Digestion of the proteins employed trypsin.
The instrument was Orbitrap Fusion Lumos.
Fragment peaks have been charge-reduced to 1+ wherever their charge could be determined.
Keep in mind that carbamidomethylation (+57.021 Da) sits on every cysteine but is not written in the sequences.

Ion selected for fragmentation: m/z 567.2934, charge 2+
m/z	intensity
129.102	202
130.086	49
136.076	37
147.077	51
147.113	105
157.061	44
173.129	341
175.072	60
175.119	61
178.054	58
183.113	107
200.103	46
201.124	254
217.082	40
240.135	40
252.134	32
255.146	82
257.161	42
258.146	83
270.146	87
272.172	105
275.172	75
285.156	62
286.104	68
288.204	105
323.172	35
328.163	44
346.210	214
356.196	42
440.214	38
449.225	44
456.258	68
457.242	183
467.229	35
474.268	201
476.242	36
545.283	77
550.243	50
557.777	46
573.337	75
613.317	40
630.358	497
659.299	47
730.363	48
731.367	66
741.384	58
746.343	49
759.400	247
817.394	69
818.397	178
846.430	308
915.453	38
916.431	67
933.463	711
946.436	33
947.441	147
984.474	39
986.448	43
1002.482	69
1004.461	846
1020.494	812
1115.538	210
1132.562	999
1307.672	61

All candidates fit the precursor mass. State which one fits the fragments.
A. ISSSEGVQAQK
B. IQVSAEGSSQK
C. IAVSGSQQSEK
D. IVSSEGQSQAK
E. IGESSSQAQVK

A - ISSSEGVQAQK. A count of matched b and y ions gives 11 for A, 3 for B, 2 for C, 4 for D and 3 for E.

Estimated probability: 99%
Identified fragments: y1 147.113; y2 275.172; y3 346.210; y4 474.268; y5 573.337; y6 630.358; y7 759.400; y8 846.430; y9 933.463; y10 1020.494; b2 201.124; y1-H2O 129.102; y1-NH3 130.086; y2-H2O 257.161; y2-NH3 258.146; y4-H2O 456.258; y4-NH3 457.242; y7-H2O 741.384; y9-H2O 915.453; y9-NH3 916.431; y10-H2O 1002.482; b2-H2O 183.113; b3-H2O 270.146; a2 173.129; internal SS-CO 147.077; internal SS-H2O 157.061; internal SS 175.072; internal QA 200.103; internal SE 217.082; internal GVQ 285.156; internal QAQ 328.163; internal GVQA 356.196